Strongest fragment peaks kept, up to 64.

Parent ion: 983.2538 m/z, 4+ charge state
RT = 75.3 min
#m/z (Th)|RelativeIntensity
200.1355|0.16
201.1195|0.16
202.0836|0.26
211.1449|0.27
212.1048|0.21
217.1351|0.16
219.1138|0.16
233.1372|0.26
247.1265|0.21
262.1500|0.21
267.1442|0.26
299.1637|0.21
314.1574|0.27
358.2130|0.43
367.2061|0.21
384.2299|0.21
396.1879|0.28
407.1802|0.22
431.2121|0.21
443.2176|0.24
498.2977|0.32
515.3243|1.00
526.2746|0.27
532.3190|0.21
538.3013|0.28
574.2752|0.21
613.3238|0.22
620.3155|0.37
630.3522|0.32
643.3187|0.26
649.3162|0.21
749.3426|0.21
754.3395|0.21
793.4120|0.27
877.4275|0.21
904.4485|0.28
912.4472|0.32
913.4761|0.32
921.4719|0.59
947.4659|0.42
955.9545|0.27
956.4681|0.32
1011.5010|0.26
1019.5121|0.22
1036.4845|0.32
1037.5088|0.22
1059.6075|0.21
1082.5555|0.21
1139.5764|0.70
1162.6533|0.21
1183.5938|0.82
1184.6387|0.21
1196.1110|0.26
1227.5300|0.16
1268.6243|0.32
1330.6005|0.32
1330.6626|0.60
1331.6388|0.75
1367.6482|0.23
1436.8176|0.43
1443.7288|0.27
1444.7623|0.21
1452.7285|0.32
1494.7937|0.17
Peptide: AFVAHGGTNGVQEAIYHGTPVLGIPLFFDQYDNLLR (prob. 0.90)
Modifications: none
Formula: C182H269N47O51
Precursor mass error: -1.0 ppm
Explained intensity: 44%
Bond coverage: 15 of 35
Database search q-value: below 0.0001
Precursor neutral mass: 3928.986 Da
What each peak is:
ion	m/z
y4	515.32
y9	1183.59
b12	1139.58
y10	1330.66
y7	921.47
internal-PLF	358.21
b19-NH3++	947.47
b15	1452.73
y4-NH3	498.30
y5	630.35
b10	912.45
b13	1268.62
y7-NH3	904.45
internal-IP	211.14
y6	793.41
y11	1443.73
b5	526.27
b19++	955.95
b11	1011.50
y5-NH3	613.32
b2	219.11

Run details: Biological source: Oncorhynchus mykiss. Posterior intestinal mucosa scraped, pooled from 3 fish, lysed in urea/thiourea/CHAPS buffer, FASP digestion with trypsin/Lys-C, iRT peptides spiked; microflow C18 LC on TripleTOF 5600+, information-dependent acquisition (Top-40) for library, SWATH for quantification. Digested with trypsin. Note that the instrument was TripleTOF 5600.